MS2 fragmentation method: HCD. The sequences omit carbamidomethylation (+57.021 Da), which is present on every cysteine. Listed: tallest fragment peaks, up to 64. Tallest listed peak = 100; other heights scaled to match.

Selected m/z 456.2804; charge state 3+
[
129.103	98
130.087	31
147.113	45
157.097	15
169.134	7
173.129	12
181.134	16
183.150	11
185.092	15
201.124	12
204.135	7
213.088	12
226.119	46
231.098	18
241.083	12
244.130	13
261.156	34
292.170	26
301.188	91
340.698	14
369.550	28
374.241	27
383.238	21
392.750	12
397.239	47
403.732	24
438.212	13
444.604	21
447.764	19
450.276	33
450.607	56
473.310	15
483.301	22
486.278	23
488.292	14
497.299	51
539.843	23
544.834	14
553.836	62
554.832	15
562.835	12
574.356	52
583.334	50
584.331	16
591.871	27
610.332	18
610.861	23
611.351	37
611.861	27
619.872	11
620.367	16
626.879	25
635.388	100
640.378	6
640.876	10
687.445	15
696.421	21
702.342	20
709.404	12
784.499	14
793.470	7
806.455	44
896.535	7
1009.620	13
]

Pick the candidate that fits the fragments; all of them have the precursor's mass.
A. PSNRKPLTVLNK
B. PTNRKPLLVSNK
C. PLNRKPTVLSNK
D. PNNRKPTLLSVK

Chosen: A (PSNRKPLTVLNK).

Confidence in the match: very strong, 99%
Explained peaks:
* 147.113 = y1
* 261.156 = y2
* 374.241 = y3
* 473.310 = y4
* 574.356 = y5
* 687.445 = y6
* 784.499 = y7
* 392.750 = y7²⁺
* 591.871 = y10²⁺
* 635.388 = y11²⁺
* 185.092 = b2
* 583.334 = b5
* 292.170 = b5²⁺
* 340.698 = b6²⁺
* 793.470 = b7
* 397.239 = b7²⁺
* 447.764 = b8²⁺
* 497.299 = b9²⁺
* 553.836 = b10²⁺
* 610.861 = b11²⁺
* 129.103 = y1-H2O
* 130.087 = y1-NH3
* 244.130 = y2-NH3
* 626.879 = y11-NH3²⁺
* 438.212 = b4-NH3
* 488.292 = b9-H2O²⁺
* 544.834 = b10-H2O²⁺
* 157.097 = a2
* 450.276 = prec-H2O³⁺
* 450.607 = prec-NH3³⁺
* 173.129 = internal TV-CO
* 201.124 = internal TV
* 486.278 = internal SNRK